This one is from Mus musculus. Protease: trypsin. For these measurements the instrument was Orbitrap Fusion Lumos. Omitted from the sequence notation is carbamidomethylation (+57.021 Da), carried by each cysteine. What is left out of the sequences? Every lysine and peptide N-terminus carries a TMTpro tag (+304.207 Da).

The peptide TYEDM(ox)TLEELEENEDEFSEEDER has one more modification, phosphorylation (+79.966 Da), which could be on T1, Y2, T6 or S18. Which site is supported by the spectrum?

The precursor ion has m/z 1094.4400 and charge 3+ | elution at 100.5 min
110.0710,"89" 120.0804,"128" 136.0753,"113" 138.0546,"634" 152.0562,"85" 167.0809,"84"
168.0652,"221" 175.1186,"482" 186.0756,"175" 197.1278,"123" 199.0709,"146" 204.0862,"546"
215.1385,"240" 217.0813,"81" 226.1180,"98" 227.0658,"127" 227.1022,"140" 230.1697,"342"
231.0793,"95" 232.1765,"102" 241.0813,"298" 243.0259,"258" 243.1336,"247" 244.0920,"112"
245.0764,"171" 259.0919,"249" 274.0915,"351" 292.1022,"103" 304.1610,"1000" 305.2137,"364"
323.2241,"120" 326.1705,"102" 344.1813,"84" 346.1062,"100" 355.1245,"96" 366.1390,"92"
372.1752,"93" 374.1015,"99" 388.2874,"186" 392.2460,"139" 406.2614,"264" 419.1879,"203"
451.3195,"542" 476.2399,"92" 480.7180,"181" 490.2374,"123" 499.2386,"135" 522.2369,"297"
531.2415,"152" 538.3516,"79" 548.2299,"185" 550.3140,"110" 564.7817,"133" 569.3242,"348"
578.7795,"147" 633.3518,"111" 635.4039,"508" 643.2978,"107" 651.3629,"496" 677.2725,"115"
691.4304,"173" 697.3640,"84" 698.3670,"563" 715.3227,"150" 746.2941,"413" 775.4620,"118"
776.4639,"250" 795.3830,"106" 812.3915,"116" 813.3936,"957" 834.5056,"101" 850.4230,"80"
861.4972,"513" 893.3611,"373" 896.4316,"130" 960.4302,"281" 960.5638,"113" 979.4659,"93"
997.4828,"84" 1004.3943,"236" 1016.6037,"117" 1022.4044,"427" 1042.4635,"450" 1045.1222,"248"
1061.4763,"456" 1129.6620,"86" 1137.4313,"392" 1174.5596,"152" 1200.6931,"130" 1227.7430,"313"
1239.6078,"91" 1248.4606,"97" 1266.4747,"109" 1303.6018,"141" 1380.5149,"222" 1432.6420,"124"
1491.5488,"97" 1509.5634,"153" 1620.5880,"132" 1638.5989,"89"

The position is S18, as in TYEDM(ox)TLEELEENEDEFS(ph)EEDER. For b6 at 1061.4763, b7 at 1174.5596 and b8 at 1303.6018, S18 gives a match and placement on T6 gives none. The site that agrees with b3 at 698.3670, b4 at 813.3936 and b6 at 1061.4763 is S18 and not Y2. b3 at 698.3670, b4 at 813.3936 and b6 at 1061.4763: consistent with S18, not with T1.

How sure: high, 99%
Peaks accounted for: y1 = 175.1186, y2 = 304.1610, y3 = 419.1879, y4 = 548.2299, y5 = 677.2725, b1 = 406.2614, b2 = 569.3242, b3 = 698.3670, b4 = 813.3936, b5 = 960.4302, b6 = 1061.4763, b7 = 1174.5596, b8 = 1303.6018, b9 = 1432.6420, y6-98 = 746.2941, y7-98 = 893.3611, y8-98 = 1022.4044, y9-98 = 1137.4313, y10-98 = 1266.4747, y11-98 = 1380.5149, y12-98 = 1509.5634, y13-98 = 1638.5989, b4-18 = 795.3830, b5-64 = 896.4316, b6-64 = 997.4828, b8-64 = 1239.6078, int TLE-18 = 326.1705, int TLE = 344.1813, int LEE = 372.1752, imm(F) = 120.0804, imm(Y) = 136.0753, cleaved tag = 305.2137